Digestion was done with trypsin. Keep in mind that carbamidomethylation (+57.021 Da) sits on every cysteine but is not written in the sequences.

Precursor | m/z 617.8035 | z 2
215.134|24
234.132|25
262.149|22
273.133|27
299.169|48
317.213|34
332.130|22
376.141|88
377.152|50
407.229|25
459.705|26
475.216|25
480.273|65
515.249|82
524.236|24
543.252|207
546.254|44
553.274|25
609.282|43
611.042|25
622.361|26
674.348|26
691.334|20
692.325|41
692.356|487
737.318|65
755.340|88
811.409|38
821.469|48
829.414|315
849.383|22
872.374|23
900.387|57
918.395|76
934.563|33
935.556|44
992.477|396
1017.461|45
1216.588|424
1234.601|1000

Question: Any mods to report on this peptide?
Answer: No, none to report.

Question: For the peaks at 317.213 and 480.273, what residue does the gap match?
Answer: The two peaks differ by 163.060; this matches tyrosine (Y), residue mass 163.063.

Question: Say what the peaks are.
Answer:
m/z 317.213: y3 +VAK
m/z 480.273: y4 +Y
m/z 692.356: y6 +PD
m/z 829.414: y7 +H
m/z 992.477: y8 +Y
m/z 543.252: b4
m/z 755.340: b6 +PD
m/z 918.395: b7 +Y
m/z 459.705: b7^2
m/z 1017.461: b8 +V
m/z 674.348: y6-18
m/z 811.409: y7-18
m/z 737.318: b6-18
m/z 900.387: b7-18
m/z 215.134: a2
m/z 609.282: precursor-17^2
m/z 1234.601: precursor
m/z 475.216: PDYV internal
m/z 546.254: PDYVA internal

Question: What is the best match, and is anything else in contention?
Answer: EIYHPDYVAK
Assignment confidence: high, 99%
Close rivals: -

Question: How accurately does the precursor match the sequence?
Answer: Error -8.5 ppm vs. calculated m/z 617.8088.

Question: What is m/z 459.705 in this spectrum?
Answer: That's b7^2 at m/z 459.705, in other words the first 7 residues (EIYHPDY), charge 2+.

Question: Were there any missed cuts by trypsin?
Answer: None were missed.

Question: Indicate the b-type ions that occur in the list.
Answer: b4, b6, b7 and b8.